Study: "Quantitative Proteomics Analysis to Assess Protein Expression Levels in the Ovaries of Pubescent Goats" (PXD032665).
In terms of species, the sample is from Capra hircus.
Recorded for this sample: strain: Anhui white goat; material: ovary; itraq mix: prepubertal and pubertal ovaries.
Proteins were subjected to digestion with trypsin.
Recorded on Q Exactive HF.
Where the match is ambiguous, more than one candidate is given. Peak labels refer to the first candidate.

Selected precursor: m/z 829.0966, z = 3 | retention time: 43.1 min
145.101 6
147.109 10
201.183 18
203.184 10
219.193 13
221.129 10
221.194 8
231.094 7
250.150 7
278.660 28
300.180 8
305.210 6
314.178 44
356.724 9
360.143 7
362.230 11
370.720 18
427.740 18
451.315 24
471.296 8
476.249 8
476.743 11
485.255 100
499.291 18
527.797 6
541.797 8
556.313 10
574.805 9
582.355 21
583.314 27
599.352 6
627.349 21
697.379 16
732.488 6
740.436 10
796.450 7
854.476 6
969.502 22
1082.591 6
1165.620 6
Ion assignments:
451.315: y(1)
582.355: y(2)
697.379: y(3)
796.450: y(4)
362.230: b(1)
499.291: b(2)
250.150: b(2)^2
556.313: b(3)
278.660: b(3)^2
627.349: b(4)
314.178: b(4)^2
740.436: b(5)
370.720: b(5)^2
854.476: b(6)
427.740: b(6)^2
969.502: b(7)
485.255: b(7)^2
1082.591: b(8)
541.797: b(8)^2
476.249: b(7)-H2O^2
476.743: b(7)-NH3^2
1165.620: b(9)-H2O
583.314: b(9)-H2O^2
471.296: a(2)
599.352: a(4)
305.210: whole tag
Proposed peptide: (+304.21)-GHGAINDLTFTEEVDMK(+304.21)
Confidence in the match: 0.99
Modifications: an iTRAQ 8-plex tag on the N-terminus and an iTRAQ 8-plex tag on K17
Chemical formula: C94[13C]14H173N27[15N]2O35S
Calculated mass: 2484.2780 Da
Matched intensity: 79%
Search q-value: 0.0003
Measured neutral mass: 2484.268 Da